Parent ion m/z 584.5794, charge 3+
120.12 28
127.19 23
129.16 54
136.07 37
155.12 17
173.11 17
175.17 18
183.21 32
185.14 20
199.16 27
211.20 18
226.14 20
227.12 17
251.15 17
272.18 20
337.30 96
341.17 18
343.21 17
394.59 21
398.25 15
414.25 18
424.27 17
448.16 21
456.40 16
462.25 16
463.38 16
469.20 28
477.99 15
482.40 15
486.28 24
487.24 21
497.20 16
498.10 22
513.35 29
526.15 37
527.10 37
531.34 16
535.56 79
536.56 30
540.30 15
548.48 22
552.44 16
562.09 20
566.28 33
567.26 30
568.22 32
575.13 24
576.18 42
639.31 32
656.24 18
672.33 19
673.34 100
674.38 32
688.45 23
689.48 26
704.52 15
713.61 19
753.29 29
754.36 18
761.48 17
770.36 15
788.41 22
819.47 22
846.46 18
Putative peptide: DSAS[Phospho]PGAAGGLDPQDSAR, low, 60%; DS[Phospho]ASPGAAGGLDPQDSAR, very low, 35%
The site of the modification is ambiguous.
Protein: Potassium/sodium hyperpolarization-activated cyclic nucleotide-gated channel 2 (HCN2, Q9UL51)
Protein positions: 865-882
Protein's organism: Homo sapiens
Observed mass: 1750.716 Da
Fragment ions, taking the likeliest candidate: 673.34 [y(6)], 337.30 [y(6)(2+)], 576.18 [y(5)], 674.38 [y(6) 13C], 639.31 [b(8)-98], 568.22 [b(7)-98], 788.41 [y(7)], 448.16 [y(4)], 185.14 [b(2)-18], 656.24 [y(14)(2+) or y(6)-17], 175.17 [y(1)], 343.21 [b(4)-98], 497.20 [b(6)-98], 770.36 [y(7)-18 or y(17)-98(2+)]

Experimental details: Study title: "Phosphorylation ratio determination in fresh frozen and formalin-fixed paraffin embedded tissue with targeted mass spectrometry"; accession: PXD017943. In terms of species, the sample is from Homo sapiens. The sample: material: fresh frozen brain tissue; clinical group: normal brain. Spectrometer: Orbitrap Fusion Lumos. MS2 resolution: low (0.5 m/z tolerance).